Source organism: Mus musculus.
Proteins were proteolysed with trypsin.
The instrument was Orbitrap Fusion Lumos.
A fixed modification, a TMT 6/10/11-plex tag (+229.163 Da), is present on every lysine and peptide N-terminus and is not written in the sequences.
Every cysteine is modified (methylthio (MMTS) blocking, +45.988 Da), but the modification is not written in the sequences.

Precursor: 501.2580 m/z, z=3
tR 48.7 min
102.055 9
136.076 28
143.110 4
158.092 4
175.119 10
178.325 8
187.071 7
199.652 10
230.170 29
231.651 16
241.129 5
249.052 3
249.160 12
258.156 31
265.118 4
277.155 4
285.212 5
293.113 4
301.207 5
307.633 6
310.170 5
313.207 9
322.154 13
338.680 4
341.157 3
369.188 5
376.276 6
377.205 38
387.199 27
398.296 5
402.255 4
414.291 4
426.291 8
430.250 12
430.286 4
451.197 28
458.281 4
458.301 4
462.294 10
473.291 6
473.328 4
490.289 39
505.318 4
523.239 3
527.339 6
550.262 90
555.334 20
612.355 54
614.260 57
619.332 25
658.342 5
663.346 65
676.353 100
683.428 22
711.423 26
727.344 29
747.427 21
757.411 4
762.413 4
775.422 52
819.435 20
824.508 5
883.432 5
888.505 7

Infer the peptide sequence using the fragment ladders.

The 3+ precursor at m/z 501.2580 corresponds to a neutral mass of 1500.752 Da.

y ladder, read from the C-terminal end, beginning with water plus a proton (19.018):
y1 175.119: +156.101 = R
y2 322.154: +147.035 = M(+15.99)
y3 451.197: +129.043 = E
y4 614.260: +163.063 = Y
y5 727.344: +113.084 = L/I
y? 883.432: +156.088 = maybe R, or G + V; order not shown
Final y -> MH+: 618.33 = an unassigned stretch

b ions, from the N-terminus, starting at a proton (1.007):
b1 377.205: +376.198 = M(+15.99) with the terminal +229.16
b2 490.289: +113.084 = L/I
b3 619.332: +129.043 = E
b4 676.353: +57.021 = G
b5 775.422: +99.069 = V
b6 888.505: +113.083 = L/I

The peptide matched here is M(ox)IEGVLYEM(ox)R; its mass is calculated as 1500.752 Da. Caveat: nothing in these steps tells L from I.

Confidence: 99%
Fragment annotation:
  102.055 immonium E
  136.076 immonium Y
  158.092 y1-NH3
  175.119 y1
  187.071 internal-EG
  230.170 tag ion
  249.160 internal-LY-CO
  258.156 y2-CH4SO
  265.118 internal-YE-CO
  277.155 internal-LY
  293.113 internal-YE
  307.633 y4^2
  322.154 y2
  377.205 b1
  387.199 y3-CH4SO
  426.291 b2-CH4SO
  451.197 y3
  462.294 a2
  490.289 b2
  550.262 y4-CH4SO
  555.334 b3-CH4SO
  612.355 b4-CH4SO
  614.260 y4
  619.332 b3
  658.342 b4-H2O
  663.346 y5-CH4SO
  676.353 b4
  711.423 b5-CH4SO
  727.344 y5
  747.427 a5
  757.411 b5-H2O
  762.413 y6-CH4SO
  775.422 b5
  819.435 y7-CH4SO
  824.508 b6-CH4SO
  883.432 y7
  888.505 b6